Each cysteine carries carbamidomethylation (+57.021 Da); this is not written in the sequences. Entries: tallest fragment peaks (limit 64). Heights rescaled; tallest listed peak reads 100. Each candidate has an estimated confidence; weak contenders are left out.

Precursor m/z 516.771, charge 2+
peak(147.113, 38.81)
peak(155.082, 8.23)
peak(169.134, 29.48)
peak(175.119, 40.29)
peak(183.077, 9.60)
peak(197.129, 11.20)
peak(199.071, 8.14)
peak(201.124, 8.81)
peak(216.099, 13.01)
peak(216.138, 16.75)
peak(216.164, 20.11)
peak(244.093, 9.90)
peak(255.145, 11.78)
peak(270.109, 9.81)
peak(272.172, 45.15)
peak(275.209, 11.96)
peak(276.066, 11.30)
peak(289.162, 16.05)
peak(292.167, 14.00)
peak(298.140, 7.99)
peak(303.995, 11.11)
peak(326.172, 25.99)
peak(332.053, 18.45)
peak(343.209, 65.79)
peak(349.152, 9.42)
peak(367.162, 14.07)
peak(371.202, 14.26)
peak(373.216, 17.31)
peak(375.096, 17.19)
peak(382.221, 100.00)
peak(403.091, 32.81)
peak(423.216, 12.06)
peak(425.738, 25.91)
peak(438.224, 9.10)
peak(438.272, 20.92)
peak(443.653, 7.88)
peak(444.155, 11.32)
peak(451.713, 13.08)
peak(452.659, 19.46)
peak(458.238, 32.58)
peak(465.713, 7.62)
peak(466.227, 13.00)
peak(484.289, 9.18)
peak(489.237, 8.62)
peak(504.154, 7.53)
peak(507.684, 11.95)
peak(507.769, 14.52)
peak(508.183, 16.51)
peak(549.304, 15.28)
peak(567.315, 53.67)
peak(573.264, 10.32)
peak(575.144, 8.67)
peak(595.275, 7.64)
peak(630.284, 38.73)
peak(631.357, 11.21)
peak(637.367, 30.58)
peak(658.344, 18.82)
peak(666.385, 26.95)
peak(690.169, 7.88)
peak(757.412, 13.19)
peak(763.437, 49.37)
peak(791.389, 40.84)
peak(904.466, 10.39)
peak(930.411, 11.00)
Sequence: [Gln->pyro-Glu]-QASPVEYKK
Certainty: very high, 99%
Alternatives: none
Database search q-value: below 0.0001
From protein: Calnexin (CANX, A7Z066)
Protein positions: 509-517
Taxon: Bos taurus
Residues the ladder does not order: Q1-A2
Matched peaks: 382.221 y6(2+) | 567.315 y4 | 763.437 y6 | 147.113 y1 | 666.385 y5 | 326.172 int PVE | 425.738 y7(2+) | 438.272 y3 | 373.216 y6-18(2+) | 549.304 y4-18 | 507.769 p-18(2+) | 367.162 b4 | 466.227 b5 | 275.209 y2 | 270.109 b3 | 183.077 b2 | 349.152 b4-18 | 489.237 int PVEY | 155.082 a2 | 595.275 b6
Apparently also in the isolation window: NECFLSHK, 2+, precursor 517.74. Ions: 244.093 b2 | 371.202 y3 | 484.289 y4 | 631.357 y5 | 791.389 y6

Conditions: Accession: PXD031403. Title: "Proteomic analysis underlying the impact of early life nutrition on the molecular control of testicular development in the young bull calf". Organism of origin: Bos taurus. Conditions of this sample: material: testes parenchyma. Digestion of the proteins employed trypsin. Acquired on Q Exactive with HCD.